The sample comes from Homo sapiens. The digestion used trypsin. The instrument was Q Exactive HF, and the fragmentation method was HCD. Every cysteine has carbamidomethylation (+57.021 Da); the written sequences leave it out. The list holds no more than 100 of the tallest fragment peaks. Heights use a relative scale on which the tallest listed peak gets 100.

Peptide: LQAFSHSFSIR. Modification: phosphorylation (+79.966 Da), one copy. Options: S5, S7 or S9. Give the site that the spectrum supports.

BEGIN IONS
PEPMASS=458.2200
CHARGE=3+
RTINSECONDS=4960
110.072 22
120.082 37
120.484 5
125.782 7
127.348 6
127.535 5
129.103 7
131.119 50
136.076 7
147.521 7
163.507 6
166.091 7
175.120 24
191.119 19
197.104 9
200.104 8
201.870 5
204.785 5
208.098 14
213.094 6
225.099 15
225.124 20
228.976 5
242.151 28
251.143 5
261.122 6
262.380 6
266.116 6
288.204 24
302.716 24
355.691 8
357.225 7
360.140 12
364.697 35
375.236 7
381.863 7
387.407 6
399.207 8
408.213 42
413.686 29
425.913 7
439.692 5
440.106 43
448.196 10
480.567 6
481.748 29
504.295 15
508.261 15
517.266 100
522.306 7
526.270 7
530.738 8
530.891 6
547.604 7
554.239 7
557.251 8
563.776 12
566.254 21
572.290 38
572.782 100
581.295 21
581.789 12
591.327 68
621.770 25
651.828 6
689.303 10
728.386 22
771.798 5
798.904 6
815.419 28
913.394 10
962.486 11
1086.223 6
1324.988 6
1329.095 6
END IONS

Localization to S7 is in line with y6^2 at 413.686 and y5 at 689.303; localization to S5 is not. Evidence: y3 at 375.236 and y4 at 522.306. Fits S7. Does not fit S9. Modified at S7: LQAFSHS[Phospho]FSIR.

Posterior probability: 85%
Close rivals: LQAFSHSFS[Phospho]IR, probability 15%
Labelled peaks (first sequence):
m/z 110.072: immonium H
m/z 120.082: immonium F
m/z 175.120: y1
m/z 197.104: internal-SH-28
m/z 200.104: internal-QA
m/z 225.099: internal-SH
m/z 225.124: b2-17
m/z 242.151: b2
m/z 288.204: y2
m/z 357.225: y3-18
m/z 364.697: y6-98^2
m/z 375.236: y3
m/z 408.213: y7-98^2
m/z 413.686: y6^2
m/z 448.196: y7-18^2
m/z 481.748: y8-98^2
m/z 504.295: y4-18
m/z 517.266: y9-98^2
m/z 522.306: y4
m/z 530.738: y8^2
m/z 557.251: y9-18^2
m/z 566.254: y9^2
m/z 581.295: y10-98^2
m/z 591.327: y5-98
m/z 621.770: y10-17^2
m/z 689.303: y5
m/z 728.386: y6-98
m/z 815.419: y7-98
m/z 913.394: y7
m/z 962.486: y8-98